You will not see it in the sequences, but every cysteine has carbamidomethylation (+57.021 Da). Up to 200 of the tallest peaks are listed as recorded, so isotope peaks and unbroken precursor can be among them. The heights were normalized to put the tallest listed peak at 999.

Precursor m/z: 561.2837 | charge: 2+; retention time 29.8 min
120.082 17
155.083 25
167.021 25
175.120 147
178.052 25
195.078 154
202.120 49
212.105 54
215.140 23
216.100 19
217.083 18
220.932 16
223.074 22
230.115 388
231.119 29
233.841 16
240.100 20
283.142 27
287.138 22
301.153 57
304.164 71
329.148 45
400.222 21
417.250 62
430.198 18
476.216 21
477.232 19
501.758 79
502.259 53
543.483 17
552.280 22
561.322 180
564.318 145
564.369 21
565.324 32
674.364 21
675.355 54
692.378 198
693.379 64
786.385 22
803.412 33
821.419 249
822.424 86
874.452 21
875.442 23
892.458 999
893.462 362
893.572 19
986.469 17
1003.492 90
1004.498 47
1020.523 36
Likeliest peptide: TQAEQFIER (0.99)
Calculated mass: 1120.5513 Da
Cleavages seen: 8 of 8
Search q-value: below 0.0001
Source protein: Spectrin alpha chain isoform X1 (LOC113494614, A0A7E5VKL6)
Residues: 743-751
Observed mass: 1120.553 Da
Residues whose order the peaks leave open: none
Peaks accounted for: 175.120 y(1), 304.164 y(2), 417.250 y(3), 564.318 y(4), 692.378 y(5), 821.419 y(6), 892.458 y(7), 1020.523 y(8), 230.115 b(2), 301.153 b(3), 430.198 b(4), 287.138 y(2)-NH3, 400.222 y(3)-NH3, 674.364 y(5)-H2O, 675.355 y(5)-NH3, 803.412 y(6)-H2O, 874.452 y(7)-H2O, 1003.492 y(8)-NH3, 501.758 y(8)-H2O^2, 212.105 b(2)-H2O, 283.142 b(3)-H2O, 202.120 a(2), 552.280 precursor-H2O^2, 329.148 internal-QAE, 476.216 internal-AEQF, 120.082 immonium F, 231.119 b(2) 13C, 502.259 y(8)-H2O^2 13C, 565.324 y(4) 13C, 693.379 y(5) 13C, 822.424 y(6) 13C, 893.462 y(7) 13C, 1004.498 y(8)-NH3 13C

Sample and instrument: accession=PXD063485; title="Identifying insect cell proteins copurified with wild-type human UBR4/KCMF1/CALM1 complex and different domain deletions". The material is from Trichoplusia ni. The sample: strain: High Five cells; material: purified recombinant human UBR4/KCMF1/CALM1 complex with copurified insect proteins; extract: HisTrap affinity and size-exclusion purification. Digestion: trypsin. The mass spectrometer used was Orbitrap Exploris 480, with HCD as the fragmentation method.